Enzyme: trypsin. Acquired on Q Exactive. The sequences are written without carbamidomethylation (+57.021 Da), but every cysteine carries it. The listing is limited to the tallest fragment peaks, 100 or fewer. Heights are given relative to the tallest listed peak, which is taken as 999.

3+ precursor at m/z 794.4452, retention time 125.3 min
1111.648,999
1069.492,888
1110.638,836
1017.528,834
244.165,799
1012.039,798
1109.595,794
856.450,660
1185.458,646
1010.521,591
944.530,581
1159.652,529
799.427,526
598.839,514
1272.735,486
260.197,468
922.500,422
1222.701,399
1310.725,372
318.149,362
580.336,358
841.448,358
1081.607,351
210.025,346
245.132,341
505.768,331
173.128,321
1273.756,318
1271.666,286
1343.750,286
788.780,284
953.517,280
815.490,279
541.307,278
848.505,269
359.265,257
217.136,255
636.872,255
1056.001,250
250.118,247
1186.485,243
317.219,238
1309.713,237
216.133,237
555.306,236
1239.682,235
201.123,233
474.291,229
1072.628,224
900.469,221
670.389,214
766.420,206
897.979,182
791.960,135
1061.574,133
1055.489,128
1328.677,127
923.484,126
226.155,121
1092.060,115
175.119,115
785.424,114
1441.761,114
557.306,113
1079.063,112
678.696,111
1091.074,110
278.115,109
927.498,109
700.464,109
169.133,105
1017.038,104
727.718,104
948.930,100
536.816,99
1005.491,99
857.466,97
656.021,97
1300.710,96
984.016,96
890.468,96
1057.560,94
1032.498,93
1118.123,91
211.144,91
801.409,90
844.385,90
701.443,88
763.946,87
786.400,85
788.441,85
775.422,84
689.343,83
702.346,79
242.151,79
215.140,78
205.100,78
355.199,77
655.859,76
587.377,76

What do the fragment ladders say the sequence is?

The precursor ion (m/z 794.4452, charge 3+) has a neutral mass of 2380.314 Da.

Beginning at water plus a proton (19.018), read the y ions from the C-terminus:
y2 260.197: +241.179 = possibly K + L/I
y3 359.265: +99.068 = V
y4 474.291: +115.026 = D
y5 587.377: +113.086 = L/I
y6 700.464: +113.087 = L/I
y7 815.490: +115.026 = D
y8 944.530: +129.040 = E
y9 1072.628: +128.098 = K
y10 1159.652: +87.024 = S
y11 1272.735: +113.083 = L/I
Gap between the last y ion and the whole peptide (MH+): 1108.59 = an open gap

b fragments, read from the N-terminus, starting with one proton (1.007):
b ion 557.306: +556.299 = an open gap
b ion 670.389: +113.083 = L/I
b ion 799.427: +129.038 = E
b ion 856.450: +57.023 = G
b ion 953.517: +97.067 = P
b ion 1010.521: +57.004 = G
b ion 1109.595: +99.074 = V
b ion 1309.713: +200.118 = possibly L/I + S, or T + V

The steps fix <gap 556.299>LEGPGVLSKEDLLDV<gap 241.179>, where a mass stands for residues that they leave open. Leu and Ile weigh the same, so both are written L.

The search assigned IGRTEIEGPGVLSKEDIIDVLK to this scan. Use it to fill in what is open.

Gap 556.299 -> IGRTE (556.297)
Gap 241.179 -> LK (241.179)
Whole peptide: calculated 2380.321 Da, measured 2380.314.

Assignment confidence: secure
Matched peaks: 173.128 internal LS-CO | 201.123 internal LS | 216.133 internal SK | 260.197 y2 | 359.265 y3 | 474.291 y4 | 505.768 b10 2+ | 536.816 y9 2+ | 555.306 b11 2+ | 557.306 b5 | 580.336 y10 2+ | 587.377 y5 | 636.872 y11 2+ | 670.389 b6 | 700.464 y6 | 775.422 b15-NH3 2+ | 788.441 precursor-H2O 3+ | 788.780 precursor-NH3 3+ | 791.960 y15 2+ | 799.427 b7 | 815.490 y7 | 841.448 b16 2+ | 856.450 b8 | 897.979 b17 2+ | 927.498 y8-NH3 | 944.530 y8 | 953.517 b9 | 1010.521 b10 | 1012.039 b19 2+ | 1061.574 b20 2+ | 1072.628 y9 | 1081.607 a11 | 1109.595 b11 | 1118.123 b21 2+ | 1159.652 y10 | 1222.701 b12 | 1272.735 y11 | 1309.713 b13 | 1310.725 b13 isotope